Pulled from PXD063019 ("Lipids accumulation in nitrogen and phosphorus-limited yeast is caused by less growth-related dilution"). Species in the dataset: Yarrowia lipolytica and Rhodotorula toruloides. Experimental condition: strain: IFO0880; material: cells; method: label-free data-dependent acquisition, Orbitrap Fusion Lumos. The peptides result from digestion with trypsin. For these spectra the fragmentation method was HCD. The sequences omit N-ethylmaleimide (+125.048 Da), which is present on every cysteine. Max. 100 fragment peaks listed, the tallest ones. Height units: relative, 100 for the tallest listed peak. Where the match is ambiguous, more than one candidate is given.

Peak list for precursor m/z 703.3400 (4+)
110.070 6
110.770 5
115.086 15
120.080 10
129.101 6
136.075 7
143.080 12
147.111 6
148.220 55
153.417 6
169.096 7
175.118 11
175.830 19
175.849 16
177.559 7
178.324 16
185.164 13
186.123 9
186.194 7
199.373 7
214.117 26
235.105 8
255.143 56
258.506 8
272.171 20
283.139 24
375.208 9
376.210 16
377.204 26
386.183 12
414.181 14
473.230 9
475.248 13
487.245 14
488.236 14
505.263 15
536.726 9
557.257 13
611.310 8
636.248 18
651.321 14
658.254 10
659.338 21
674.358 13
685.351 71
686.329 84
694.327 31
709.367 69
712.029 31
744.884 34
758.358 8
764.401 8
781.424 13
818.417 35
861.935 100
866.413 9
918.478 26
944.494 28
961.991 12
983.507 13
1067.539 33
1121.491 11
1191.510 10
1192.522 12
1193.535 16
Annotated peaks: 110.070 is imm H | 115.086 is a2 | 120.080 is imm F | 143.080 is b2 | 175.118 is y1 | 186.123 is a3 | 214.117 is b3 | 283.139 is b4-H2O | 611.310 is y11²⁺ | 709.367 is y13²⁺ | 712.029 is y20³⁺ | 744.884 is y14²⁺ | 818.417 is y15²⁺ | 861.935 is y16²⁺ | 866.413 is y25³⁺ | 918.478 is y17²⁺ | 961.991 is y18²⁺ | 983.507 is y9 | 1067.539 is y20²⁺
Hits:
* AAASSSSDPNSLSFAPVTHHNASGLTQR, probability 0.90
Formula: C117H184N38O43
Error: -2.5 ppm
Share of listed intensity explained: 38%
Cleavages seen: 12 of 27
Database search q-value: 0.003
Cleavage: one end was not made by the enzyme
Order not fixed by the main ion series: S4-D8, P9-N10, P16-V17, T18-H19, H20-Q27